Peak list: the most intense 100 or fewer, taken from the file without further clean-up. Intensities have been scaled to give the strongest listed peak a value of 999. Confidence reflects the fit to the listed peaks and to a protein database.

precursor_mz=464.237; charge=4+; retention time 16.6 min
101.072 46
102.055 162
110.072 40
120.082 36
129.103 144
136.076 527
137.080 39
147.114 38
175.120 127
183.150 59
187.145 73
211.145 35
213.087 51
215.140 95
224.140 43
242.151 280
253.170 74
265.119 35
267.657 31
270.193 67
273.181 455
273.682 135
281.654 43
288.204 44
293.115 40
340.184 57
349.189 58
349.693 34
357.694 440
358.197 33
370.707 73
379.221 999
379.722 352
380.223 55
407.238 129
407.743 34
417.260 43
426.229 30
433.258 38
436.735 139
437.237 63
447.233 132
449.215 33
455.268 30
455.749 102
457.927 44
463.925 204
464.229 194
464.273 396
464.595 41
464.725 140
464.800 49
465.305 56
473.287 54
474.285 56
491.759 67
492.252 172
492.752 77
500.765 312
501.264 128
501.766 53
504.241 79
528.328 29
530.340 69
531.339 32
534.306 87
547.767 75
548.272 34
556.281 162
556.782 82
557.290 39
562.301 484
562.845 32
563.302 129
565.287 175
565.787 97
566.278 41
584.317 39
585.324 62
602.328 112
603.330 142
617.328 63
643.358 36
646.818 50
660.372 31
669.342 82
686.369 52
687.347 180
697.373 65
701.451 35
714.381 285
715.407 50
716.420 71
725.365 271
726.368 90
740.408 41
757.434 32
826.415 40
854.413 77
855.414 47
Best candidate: IRYEYEQDPDTRLR
Reliability: very strong
Modified residues: none; Chemical formula: C80H124N24O27; Monoisotopic mass: 1852.9068 Da; Explained intensity: 57%; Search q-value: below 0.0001; Source protein: Uncharacterized protein (DVU_1174, Q72CV9); Residues: 10-23; Measured neutral mass: 1852.919 Da; Residues the ladder does not order: I1-R2, P9-D10, T11-R12
Ion assignments:
m/z 175.120: y1
m/z 288.204: y2
m/z 273.181: y4²⁺
m/z 757.434: y6
m/z 379.221: y6²⁺
m/z 436.735: y7²⁺
m/z 500.765: y8²⁺
m/z 565.287: y9²⁺
m/z 646.818: y10²⁺
m/z 270.193: b2
m/z 433.258: b3
m/z 562.301: b4
m/z 281.654: b4²⁺
m/z 725.365: b5
m/z 854.413: b6
m/z 528.328: y4-NH3
m/z 643.358: y5-NH3
m/z 740.408: y6-NH3
m/z 370.707: y6-NH3²⁺
m/z 491.759: y8-H2O²⁺
m/z 492.252: y8-NH3²⁺
m/z 556.281: y9-H2O²⁺
m/z 253.170: b2-NH3
m/z 534.306: a4
m/z 697.373: a5
m/z 826.415: a6
m/z 213.087: internal DP
m/z 265.119: internal YE-CO
m/z 293.115: internal YE
m/z 449.215: internal RYE
m/z 101.072: Imm-Q
m/z 102.055: Imm-E
m/z 136.076: Imm-Y
m/z 137.080: Imm-Y+i
m/z 273.682: y4²⁺+i
m/z 379.722: y6²⁺+i
m/z 380.223: y6²⁺+2i
m/z 437.237: y7²⁺+i
m/z 492.752: y8-NH3²⁺+i
m/z 501.264: y8²⁺+i
m/z 501.766: y8²⁺+2i
m/z 556.782: y9-H2O²⁺+i
m/z 563.302: b4+i
m/z 565.787: y9²⁺+i
m/z 726.368: b5+i
m/z 855.414: b6+i

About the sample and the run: Species in the dataset: Nitratidesulfovibrio vulgaris str. Hildenborough and Methanococcus maripaludis S2. Sample details: material: whole cells; medium: CCMA medium, anaerobic, 37 °C; time: stationary phase. Proteolytic enzyme: trypsin. Setup: Orbitrap Exploris 480, HCD.